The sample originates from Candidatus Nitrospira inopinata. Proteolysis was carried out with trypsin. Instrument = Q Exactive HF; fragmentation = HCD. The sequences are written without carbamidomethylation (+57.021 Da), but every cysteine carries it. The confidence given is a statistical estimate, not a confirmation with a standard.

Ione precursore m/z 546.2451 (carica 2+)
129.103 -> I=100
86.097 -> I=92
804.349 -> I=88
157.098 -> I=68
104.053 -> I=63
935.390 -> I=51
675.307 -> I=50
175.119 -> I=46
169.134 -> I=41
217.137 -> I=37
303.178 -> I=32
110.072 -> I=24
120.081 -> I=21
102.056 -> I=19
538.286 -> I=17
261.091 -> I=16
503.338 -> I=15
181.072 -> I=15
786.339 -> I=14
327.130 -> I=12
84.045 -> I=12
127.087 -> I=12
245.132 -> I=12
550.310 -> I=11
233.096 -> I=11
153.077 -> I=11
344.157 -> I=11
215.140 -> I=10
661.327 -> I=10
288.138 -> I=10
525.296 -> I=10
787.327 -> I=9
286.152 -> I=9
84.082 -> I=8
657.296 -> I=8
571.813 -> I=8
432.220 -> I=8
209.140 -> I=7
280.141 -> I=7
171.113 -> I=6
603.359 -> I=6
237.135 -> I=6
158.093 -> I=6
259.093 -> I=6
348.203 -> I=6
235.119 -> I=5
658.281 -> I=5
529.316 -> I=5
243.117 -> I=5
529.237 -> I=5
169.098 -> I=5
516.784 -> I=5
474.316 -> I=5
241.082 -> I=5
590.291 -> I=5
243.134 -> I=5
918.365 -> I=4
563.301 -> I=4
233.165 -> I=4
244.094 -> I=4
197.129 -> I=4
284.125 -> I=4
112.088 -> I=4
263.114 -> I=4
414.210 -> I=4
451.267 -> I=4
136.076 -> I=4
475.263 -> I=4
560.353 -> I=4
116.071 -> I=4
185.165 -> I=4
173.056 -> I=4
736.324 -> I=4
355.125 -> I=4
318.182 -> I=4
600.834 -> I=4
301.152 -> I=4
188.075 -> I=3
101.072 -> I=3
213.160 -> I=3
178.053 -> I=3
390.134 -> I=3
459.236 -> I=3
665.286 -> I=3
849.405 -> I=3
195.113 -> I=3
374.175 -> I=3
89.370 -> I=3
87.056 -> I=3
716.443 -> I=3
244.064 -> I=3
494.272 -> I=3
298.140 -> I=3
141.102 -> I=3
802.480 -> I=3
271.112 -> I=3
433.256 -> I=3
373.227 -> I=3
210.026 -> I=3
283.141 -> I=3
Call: (+43.01)-LMEENEQR (90%)
Intensity explained: 61% | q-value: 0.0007 | Residues the ladder does not order: E4-N5
Peak labels: 175.119 (y1), 303.178 (y2), 432.220 (y3), 675.307 (y5), 804.349 (y6), 935.390 (y7), 157.098 (b1), 288.138 (b2), 158.093 (y1-NH3), 286.152 (y2-NH3), 414.210 (y3-H2O), 529.237 (y4-NH3), 657.296 (y5-H2O), 658.281 (y5-NH3), 786.339 (y6-H2O), 787.327 (y6-NH3), 918.365 (y7-NH3), 129.103 (a1), 233.096 (internal-ME-CO), 241.082 (internal-EE-H2O), 244.094 (internal-EN), 259.093 (internal-EE), 261.091 (internal-ME), 390.134 (internal-MEE), 84.045 (immonium E-H2O), 86.097 (immonium L/I), 87.056 (immonium N), 101.072 (immonium Q), 102.056 (immonium E), 104.053 (immonium M), 112.088 (immonium R-NH3)